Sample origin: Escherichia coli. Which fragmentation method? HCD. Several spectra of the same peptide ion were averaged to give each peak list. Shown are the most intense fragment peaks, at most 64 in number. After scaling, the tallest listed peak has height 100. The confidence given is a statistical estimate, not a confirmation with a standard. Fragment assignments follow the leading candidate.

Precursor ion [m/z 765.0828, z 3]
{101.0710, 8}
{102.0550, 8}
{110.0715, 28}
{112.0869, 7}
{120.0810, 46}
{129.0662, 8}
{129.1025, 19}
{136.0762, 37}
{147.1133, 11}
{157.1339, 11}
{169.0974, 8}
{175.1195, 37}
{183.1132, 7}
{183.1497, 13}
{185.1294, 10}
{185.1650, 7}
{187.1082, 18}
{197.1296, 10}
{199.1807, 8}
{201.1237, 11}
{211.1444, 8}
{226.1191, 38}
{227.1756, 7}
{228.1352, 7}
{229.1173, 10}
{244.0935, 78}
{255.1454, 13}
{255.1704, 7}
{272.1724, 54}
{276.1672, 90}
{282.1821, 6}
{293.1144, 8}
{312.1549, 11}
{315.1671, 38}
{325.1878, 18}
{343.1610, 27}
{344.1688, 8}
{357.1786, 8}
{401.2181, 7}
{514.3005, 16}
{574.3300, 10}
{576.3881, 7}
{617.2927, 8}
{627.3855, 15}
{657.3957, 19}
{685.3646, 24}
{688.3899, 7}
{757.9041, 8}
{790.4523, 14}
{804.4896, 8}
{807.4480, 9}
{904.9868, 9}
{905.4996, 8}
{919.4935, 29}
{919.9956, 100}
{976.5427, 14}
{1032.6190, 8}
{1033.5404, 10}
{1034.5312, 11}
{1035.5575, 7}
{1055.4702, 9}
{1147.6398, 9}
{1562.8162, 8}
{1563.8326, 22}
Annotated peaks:
  175.1195 y1 +R
  272.1724 y2 +P
  401.2181 y3 +E
  514.3005 y4 +I
  627.3855 y5 +L
  790.4523 y6 +Y
  919.4935 y7 +E
  1034.5312 y8 +N[+0.9840]
  904.9868 y15(2+)
  976.5427 b8
  255.1454 y2-NH3
  197.1296 a2
  102.0550 E immonium
  110.0715 H immonium
  112.0869 R-NH3 immonium
  120.0810 F immonium
  136.0762 Y immonium
  905.4996 y15(2+)+i
Top hit: Q[-17.0265]LFIHRPTIGLN[+0.9840]EYLIEPR - very strong
Molecular formula: C107H165N27O29 | Calculated monoisotopic mass: 2292.2267 Da | Matched intensity: 32% | Stretches of unproven order: Q1-I4, H5-T8, I9-L11